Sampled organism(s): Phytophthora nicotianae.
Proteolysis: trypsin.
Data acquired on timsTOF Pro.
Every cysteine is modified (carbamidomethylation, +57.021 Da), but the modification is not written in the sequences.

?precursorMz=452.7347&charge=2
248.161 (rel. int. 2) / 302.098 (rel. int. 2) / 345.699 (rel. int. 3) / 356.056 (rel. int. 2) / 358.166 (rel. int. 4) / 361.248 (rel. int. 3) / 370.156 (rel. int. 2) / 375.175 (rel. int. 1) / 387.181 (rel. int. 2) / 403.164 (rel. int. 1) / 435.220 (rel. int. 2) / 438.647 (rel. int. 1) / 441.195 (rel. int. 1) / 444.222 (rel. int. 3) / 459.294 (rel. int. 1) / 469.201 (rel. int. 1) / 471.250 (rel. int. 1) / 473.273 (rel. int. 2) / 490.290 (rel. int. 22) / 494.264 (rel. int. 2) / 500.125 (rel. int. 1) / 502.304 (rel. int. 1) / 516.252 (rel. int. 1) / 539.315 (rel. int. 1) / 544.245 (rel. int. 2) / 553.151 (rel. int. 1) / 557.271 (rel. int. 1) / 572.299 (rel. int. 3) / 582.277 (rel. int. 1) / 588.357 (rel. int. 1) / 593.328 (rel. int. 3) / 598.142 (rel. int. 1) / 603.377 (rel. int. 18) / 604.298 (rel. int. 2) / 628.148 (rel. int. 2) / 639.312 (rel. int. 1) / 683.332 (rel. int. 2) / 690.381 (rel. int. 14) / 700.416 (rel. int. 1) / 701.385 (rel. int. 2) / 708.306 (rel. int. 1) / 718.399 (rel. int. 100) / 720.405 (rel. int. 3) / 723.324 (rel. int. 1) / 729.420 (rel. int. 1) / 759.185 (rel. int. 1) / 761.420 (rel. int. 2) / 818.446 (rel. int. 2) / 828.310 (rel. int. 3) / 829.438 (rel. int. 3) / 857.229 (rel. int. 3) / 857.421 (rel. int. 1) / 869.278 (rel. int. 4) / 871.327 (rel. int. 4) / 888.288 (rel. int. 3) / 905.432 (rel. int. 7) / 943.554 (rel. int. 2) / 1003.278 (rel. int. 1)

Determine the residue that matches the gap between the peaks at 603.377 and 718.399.
The residue mass of aspartate (D) is 115.027, which matches the gap of 115.022.

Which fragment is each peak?
y2+ +TK 248.161, y3+ +L 361.248, y4+ +E 490.290, y5+ +I 603.377, y6+ +D 718.399, b3+ +GED 302.098, y6-NH3+ 701.385, y7-H2O+ 829.438, p-NH3++ 444.222, int. DIEL 471.250

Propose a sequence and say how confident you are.
GEDIELTK
Chance of being right: 0.99
Could also be: none

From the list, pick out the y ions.
y2, y3, y4, y5 and y6.